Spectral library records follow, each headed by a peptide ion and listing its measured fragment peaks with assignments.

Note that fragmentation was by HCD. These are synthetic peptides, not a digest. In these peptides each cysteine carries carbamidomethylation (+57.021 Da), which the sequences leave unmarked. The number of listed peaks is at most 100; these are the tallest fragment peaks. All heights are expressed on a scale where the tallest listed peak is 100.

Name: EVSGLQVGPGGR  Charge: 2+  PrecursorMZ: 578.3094
136.076=2
171.112=1 [internal-GL]
175.119=2 [y1]
183.113=6
201.123=38 [a2]
207.113=4
211.108=8 [b2-H2O]
228.135=1 [internal-QV]
229.118=18 [b2]
232.140=2 [y2]
235.108=2
242.150=2 [internal-LQ]
258.145=5 [internal-SGL]
270.145=1
275.172=1
280.130=2
289.161=2 [y3]
297.181=2
298.140=7 [b3-H2O]
299.173=2 [internal-GLQ]
309.155=1
316.151=3 [b3]
322.139=1
326.680=3
327.172=2 [y7-NH3^2]
335.685=5 [y7^2]
337.150=8
355.161=20 [b4-H2O]
369.180=2
373.171=4 [b4]
383.713=1 [y8-NH3^2]
386.212=28 [y4]
387.191=3
392.227=3 [y8^2]
422.240=1
440.250=14
441.248=3
443.236=100 [y5]
450.236=1
455.251=1 [y10-H2O^2]
455.741=2 [y10-NH3^2]
457.279=1
458.261=7 [a5]
464.254=13 [y10^2]
467.263=1
468.245=20 [b5-H2O]
485.272=10
486.258=8 [b5]
503.281=1
513.789=2 [y11^2]
522.275=3
535.288=2
542.304=57 [y6]
560.303=3
560.793=2
568.797=1
569.302=6 [precursor-H2O^2]
586.321=1 [a6]
596.304=10 [b6-H2O]
614.314=7 [b6]
649.329=1
652.354=2
653.337=8 [y7-NH3]
670.363=57 [y7]
685.389=2 [a7]
695.372=8 [b7-H2O]
713.382=6 [b7]
720.366=3
752.393=2 [b8-H2O]
770.399=2 [b8]
783.447=7 [y8]
812.458=2
833.451=1
840.468=17 [y9]
909.490=1 [y10-H2O]
910.475=1 [y10-NH3]
920.486=4
927.501=54 [y10]
Certainty: 99%

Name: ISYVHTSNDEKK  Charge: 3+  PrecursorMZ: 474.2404
101.071=10
102.054=3 [immonium E]
107.932=4
110.072=27 [immonium H]
113.630=3
120.081=9
126.156=3
129.066=3
129.102=69 [y1-H2O]
130.086=17 [y1-NH3]
136.076=36 [immonium Y]
143.081=8
147.113=40 [y1]
157.096=9
171.076=49
173.128=21 [a2]
175.119=11
185.091=11
187.144=6
189.087=14
197.093=8
197.128=17
201.123=17 [b2]
207.112=11
215.139=7
223.107=23
226.120=6
228.474=6
235.107=7
235.144=11
236.158=6
237.134=13
239.114=12
240.134=6
241.079=7
242.113=29
243.145=6
251.103=22
258.146=13
261.188=7
275.207=24 [y2]
275.852=6
276.158=7
300.151=4
303.177=9
325.183=6
326.185=9
344.192=68
379.712=17
399.187=6
402.245=6
404.250=18 [y3]
410.293=6
418.204=33
433.205=6
442.208=9
448.888=6
459.233=7
465.215=8
465.725=6
470.728=23 [y8-H2O^2]
479.732=57 [y8^2]
487.229=11 [internal-SYVH]
503.287=24
519.270=7
520.263=14 [y9-H2O^2]
529.270=17 [y9^2]
536.613=7
542.278=7
555.215=9
560.167=9
581.247=9
586.320=15
588.274=9
588.736=8
590.333=32
591.327=7
610.798=17 [y10^2]
633.321=8 [y5]
634.818=7
645.309=25 [y11-H2O^2]
654.314=100 [y11^2]
687.379=85
689.377=8
694.403=7
705.300=8
720.351=19 [y6]
738.342=8
758.414=21
803.806=7
821.398=42 [y7]
866.266=6
904.384=8
940.444=6 [y8-H2O]
958.446=33
1033.408=8
1057.520=8 [y9]
1241.933=7
1394.110=8
Certainty: 99%